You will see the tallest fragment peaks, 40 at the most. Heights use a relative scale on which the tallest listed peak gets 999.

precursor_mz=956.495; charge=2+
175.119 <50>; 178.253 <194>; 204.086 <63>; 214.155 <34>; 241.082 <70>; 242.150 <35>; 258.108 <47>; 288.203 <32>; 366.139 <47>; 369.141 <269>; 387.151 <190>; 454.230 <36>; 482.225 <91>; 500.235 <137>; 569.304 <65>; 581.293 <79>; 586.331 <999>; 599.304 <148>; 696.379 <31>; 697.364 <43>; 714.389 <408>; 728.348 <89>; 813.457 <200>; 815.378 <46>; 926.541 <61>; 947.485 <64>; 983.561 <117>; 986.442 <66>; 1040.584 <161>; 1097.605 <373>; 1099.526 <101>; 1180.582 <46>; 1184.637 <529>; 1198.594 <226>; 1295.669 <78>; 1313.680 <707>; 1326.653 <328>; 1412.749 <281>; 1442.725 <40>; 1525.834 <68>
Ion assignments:
y1 +R: 175.119
y11: 1313.680
y12 +E: 1442.725
b5: 599.304
b10^2: 581.293
y11-18: 1295.669
b6-18: 728.348
b7-18: 815.378
parent-18^2: 947.485
Proposed peptide: RPCLEFSQLSVKDSFR (prob. 45%); QEEEAHKLTRQWSLR via the M+1 peak (prob. 10%)
Precursor neutral mass: 1910.975 Da

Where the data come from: Sample organism: Homo sapiens. Digestion protease: trypsin. These are HCD spectra acquired on Orbitrap Fusion Lumos.